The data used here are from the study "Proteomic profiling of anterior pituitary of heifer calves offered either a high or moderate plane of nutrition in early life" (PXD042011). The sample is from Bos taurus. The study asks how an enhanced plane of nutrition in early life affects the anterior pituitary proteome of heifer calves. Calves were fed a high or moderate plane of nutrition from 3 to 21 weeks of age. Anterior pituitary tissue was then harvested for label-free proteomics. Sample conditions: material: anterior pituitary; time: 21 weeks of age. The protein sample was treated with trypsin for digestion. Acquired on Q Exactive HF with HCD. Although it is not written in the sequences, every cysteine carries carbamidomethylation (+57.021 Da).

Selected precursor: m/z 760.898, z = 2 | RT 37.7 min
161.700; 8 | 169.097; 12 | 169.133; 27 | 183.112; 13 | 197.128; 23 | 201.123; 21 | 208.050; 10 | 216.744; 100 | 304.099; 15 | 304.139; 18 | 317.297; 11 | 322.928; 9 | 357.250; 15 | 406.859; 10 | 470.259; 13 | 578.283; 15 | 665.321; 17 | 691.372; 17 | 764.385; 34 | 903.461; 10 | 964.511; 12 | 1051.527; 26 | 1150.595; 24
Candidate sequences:
1. SSPVVSTVVSGASSTR - good
Formula: C62H109N19O25; Calculated mass: 1519.7842 Da; Explained intensity: 31%; Bonds covered: 6 of 15; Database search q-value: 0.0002; Protein: SEC24 homolog B, COPII coat complex component (SEC24B, E1BPR4); Position in protein: 513-528; Neutral mass: 1519.781 Da; Order not shown by the fragments: S1-V4, T7-V8, G11-R16
Ion assignments:
mz,ion
578.283,y6
665.321,y7 +S
764.385,y8 +V
964.511,y10 +TV
1051.527,y11 +S
1150.595,y12 +V
470.259,b5